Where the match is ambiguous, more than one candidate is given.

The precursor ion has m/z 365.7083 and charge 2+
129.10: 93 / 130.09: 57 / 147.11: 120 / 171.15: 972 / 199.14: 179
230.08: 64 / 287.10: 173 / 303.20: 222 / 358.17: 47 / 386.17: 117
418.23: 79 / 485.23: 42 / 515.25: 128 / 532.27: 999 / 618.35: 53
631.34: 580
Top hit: VVNDGVK 0.99
Molecular formula: C31H55N9O11
Monoisotopic mass: 729.4021 Da
Cleavages seen: 6 of 6
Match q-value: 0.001
Measured neutral mass: 729.402 Da
Marked peaks: 147.11 [y1], 303.20 [y3], 418.23 [y4], 532.27 [y5], 631.34 [y6], 199.14 [b2], 485.23 [b5], 129.10 [y1-H2O], 130.09 [y1-NH3], 515.25 [y5-NH3], 171.15 [a2], 230.08 [ND internal], 287.10 [NDG internal], 386.17 [VNDG internal]

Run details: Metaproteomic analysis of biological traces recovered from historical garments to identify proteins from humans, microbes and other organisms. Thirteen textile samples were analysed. The sample: material: biological traces on historical clothing; extract: SDS-PAGE single band, trypsin digest. Proteolytic enzyme: trypsin. Data acquired on Orbitrap Astral.